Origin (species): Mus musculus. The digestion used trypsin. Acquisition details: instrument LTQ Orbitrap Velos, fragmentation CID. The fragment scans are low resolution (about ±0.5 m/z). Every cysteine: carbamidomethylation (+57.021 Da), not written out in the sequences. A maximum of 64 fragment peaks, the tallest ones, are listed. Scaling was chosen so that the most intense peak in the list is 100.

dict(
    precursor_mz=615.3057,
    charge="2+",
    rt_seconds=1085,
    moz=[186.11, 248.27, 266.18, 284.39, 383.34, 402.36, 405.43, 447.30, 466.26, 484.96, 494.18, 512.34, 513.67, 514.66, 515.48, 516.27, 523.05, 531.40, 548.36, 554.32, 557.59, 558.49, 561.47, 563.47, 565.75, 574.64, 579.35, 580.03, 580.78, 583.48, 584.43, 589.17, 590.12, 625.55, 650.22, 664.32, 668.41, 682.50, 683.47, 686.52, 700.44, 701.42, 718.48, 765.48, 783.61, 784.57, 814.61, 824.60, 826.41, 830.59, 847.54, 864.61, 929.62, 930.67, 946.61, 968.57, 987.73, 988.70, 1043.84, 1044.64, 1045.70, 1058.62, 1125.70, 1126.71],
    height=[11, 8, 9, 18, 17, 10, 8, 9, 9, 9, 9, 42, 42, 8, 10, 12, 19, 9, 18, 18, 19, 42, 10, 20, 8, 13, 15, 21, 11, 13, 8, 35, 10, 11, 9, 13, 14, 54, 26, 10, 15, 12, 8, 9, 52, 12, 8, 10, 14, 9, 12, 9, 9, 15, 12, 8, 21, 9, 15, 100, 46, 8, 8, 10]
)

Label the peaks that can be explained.
* 284.39 = y(2)
* 383.34 = y(3)
* 512.34 = y(4)
* 625.55 = y(5)
* 682.50 = y(6)
* 783.61 = y(7)
* 930.67 = y(8)
* 987.73 = y(9)
* 1044.64 = y(10)
* 523.05 = y(10)++
* 558.49 = y(11)++
* 186.11 = b(2)
* 447.30 = b(5)
* 548.36 = b(6)
* 718.48 = b(8)
* 847.54 = b(9)
* 946.61 = b(10)
* 531.40 = b(6)-NH3
* 700.44 = b(8)-H2O
* 929.62 = b(10)-NH3
* 1058.62 = b(11)-NH3
* 683.47 = y(6) 13C
* 784.57 = y(7) 13C
* 988.70 = y(9) 13C
* 1045.70 = y(10) 13C

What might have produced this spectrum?
- NAGGM[+15.9949]TGIEVEK[+8.0142] (prob. 0.99)

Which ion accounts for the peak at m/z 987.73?
At m/z 987.73 the ion is y(9), which denotes the last 9 residues (GMTGIEVEK), charge 1+.